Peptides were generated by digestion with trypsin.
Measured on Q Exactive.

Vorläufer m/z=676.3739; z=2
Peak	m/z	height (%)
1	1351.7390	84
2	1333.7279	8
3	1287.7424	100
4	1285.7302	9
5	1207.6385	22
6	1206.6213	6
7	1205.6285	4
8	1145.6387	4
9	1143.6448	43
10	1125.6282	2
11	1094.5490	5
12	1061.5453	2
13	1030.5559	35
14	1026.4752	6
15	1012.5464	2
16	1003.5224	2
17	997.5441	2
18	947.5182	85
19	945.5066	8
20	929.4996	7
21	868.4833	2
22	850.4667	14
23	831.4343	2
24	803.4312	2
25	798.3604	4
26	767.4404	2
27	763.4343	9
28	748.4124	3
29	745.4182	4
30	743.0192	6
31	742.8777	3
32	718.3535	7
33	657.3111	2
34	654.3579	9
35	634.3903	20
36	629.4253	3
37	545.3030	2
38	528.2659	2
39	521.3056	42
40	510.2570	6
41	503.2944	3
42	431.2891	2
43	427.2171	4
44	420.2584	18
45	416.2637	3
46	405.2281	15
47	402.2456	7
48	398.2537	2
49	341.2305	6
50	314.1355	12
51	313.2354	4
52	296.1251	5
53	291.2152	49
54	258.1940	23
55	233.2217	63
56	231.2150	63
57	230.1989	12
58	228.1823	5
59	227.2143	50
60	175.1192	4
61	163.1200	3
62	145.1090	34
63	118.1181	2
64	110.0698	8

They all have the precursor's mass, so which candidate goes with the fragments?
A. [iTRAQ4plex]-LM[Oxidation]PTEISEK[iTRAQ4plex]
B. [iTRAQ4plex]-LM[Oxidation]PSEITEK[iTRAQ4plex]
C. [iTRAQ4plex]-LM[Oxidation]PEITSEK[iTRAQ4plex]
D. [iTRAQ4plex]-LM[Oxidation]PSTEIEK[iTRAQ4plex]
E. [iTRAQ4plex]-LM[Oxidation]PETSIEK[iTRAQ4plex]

B. Matched b and y ions by option: 8 for A, 12 for B, 8 for C, 9 for D and 8 for E.

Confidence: 0.99
Peak assignments: 291.2152 is y1, 420.2584 is y2, 521.3056 is y3, 634.3903 is y4, 763.4343 is y5, 850.4667 is y6, 947.5182 is y7, 1094.5490 is y8, 258.1940 is b1, 405.2281 is b2, 718.3535 is b5, 831.4343 is b6, 402.2456 is y2-H2O, 503.2944 is y3-H2O, 745.4182 is y5-H2O, 929.4996 is y7-H2O, 1030.5559 is y8-CH4SO, 341.2305 is b2-CH4SO, 654.3579 is b5-CH4SO, 767.4404 is b6-CH4SO, 230.1989 is a1, 1351.7390 is parent, 296.1251 is internal PSE-H2O, 314.1355 is internal PSE, 427.2171 is internal PSEI, 528.2659 is internal PSEIT, 657.3111 is internal PSEITE, 145.1090 is intact tag